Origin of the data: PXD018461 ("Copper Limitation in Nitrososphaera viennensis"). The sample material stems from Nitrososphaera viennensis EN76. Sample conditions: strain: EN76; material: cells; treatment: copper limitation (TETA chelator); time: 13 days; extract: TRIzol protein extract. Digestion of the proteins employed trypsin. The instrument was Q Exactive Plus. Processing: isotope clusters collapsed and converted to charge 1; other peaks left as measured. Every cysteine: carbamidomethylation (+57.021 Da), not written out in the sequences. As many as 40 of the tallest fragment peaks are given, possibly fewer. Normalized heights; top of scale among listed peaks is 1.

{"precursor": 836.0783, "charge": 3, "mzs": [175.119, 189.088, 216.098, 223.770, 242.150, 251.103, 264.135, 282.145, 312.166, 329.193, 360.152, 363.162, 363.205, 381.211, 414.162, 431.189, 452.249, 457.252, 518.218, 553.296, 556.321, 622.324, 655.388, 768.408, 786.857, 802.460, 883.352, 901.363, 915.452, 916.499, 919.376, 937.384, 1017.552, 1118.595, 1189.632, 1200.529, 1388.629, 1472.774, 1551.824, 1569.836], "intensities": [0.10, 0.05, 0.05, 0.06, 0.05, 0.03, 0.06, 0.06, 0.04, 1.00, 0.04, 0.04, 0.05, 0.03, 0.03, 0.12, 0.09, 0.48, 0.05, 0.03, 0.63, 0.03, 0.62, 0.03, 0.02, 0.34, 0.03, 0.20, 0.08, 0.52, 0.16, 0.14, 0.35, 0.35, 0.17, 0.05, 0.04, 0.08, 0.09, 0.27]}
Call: STGNASGSTSSPPSVATTNFVVQPGR (99%)
Modifications: none | Theoretical neutral mass: 2505.2096 Da | Explained intensity: 90% | Cleavages seen: 16 of 25 | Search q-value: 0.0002 | From protein: Putative TldD/pmbA family protein (NVIE_011710, A0A060HFP3) | Position in protein: 325-350 | Organism: Nitrososphaera viennensis | Order not fixed by the main ion series: S1-T2, G3-N4, G7-S11, P13-V15, P24-G25
Assignments:
329.193	y3
556.321	y5
655.388	y6
916.499	y8
457.252	y4
1118.595	y10
1017.552	y9
802.460	y7
1569.836	y15
1189.632	y11
919.376	b11-H2O
937.384	b11
431.189	b5
175.119	y1
452.249	int(PPSVA)
1551.824	y15-H2O
1472.774	y14
264.135	int(SPP-H2O)
282.145	int(SPP)
216.098	int(TN)
518.218	b6
189.088	b2
312.166	y3-NH3
360.152	b4
1388.629	b16
381.211	int(PPSV)
414.162	b5-NH3
553.296	int(PPSVAT)